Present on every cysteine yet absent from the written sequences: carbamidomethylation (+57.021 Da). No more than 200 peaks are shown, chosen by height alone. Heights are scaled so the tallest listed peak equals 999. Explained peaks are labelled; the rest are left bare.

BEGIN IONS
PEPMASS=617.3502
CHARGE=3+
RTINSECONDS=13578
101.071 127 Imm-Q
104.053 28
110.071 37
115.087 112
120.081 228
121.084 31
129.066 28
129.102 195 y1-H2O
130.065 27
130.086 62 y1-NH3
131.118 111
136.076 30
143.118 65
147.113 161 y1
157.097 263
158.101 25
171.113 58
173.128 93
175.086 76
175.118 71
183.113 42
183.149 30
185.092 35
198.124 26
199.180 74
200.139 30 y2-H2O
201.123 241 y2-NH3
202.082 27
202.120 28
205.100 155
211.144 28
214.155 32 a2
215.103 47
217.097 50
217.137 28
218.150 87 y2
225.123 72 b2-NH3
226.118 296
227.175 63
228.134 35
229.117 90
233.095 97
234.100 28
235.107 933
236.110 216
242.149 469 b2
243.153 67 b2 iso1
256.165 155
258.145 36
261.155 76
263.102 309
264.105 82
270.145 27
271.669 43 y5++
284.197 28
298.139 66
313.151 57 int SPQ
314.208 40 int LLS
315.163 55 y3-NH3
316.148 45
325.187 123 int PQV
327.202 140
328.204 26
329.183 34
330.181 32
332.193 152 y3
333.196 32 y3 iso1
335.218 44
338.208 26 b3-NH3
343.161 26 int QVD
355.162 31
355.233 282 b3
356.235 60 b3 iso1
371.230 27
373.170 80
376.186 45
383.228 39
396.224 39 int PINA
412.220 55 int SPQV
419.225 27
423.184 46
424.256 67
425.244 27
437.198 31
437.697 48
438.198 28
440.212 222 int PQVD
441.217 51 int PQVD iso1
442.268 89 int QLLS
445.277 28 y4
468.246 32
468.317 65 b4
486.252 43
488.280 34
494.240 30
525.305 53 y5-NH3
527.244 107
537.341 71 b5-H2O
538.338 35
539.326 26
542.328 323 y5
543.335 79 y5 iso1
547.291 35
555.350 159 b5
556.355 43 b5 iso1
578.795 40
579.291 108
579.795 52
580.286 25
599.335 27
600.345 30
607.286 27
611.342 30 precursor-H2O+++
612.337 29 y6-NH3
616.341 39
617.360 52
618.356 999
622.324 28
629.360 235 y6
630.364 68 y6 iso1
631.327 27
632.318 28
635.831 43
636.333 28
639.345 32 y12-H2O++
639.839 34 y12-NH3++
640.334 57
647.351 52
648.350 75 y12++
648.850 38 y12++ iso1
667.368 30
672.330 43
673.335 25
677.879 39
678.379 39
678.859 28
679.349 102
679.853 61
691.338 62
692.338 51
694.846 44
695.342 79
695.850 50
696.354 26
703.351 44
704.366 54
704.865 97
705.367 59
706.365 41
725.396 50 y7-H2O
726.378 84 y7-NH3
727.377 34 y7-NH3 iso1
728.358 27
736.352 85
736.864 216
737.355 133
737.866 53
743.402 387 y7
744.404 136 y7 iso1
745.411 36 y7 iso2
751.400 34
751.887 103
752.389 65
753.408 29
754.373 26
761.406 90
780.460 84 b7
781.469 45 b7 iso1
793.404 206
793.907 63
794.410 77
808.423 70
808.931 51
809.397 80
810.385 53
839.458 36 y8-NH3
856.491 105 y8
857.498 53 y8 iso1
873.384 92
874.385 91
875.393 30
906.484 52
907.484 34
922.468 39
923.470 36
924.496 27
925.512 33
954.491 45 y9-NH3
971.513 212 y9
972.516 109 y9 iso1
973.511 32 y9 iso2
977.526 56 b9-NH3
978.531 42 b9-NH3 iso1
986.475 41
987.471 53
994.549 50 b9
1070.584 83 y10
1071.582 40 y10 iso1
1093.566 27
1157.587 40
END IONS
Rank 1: LQLLSPQVDINSPINAK
Probability correct: 99%
Modifications: none
Elemental formula: C82H140N22O26
Mass error: -1.2 ppm
Explained intensity: 37%
From protein: Protein furry homolog-like (FRYL, O94915)
Position in protein: 833-849
Species: Homo sapiens
Residues whose order the peaks leave open: L1-Q2, P6-Q7
Likely interfering peptide: DFIDSLGLLHEQNM(+15.99)AK/3 at m/z 616.30, with b2 263.102, b3 376.186, y5 607.286, y7 873.384, y8 986.475

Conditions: Species: Homo sapiens. Recorded for this sample: material: cell line; strain: TYKNUCP. Digestion: trypsin. Fragmentation was done with HCD.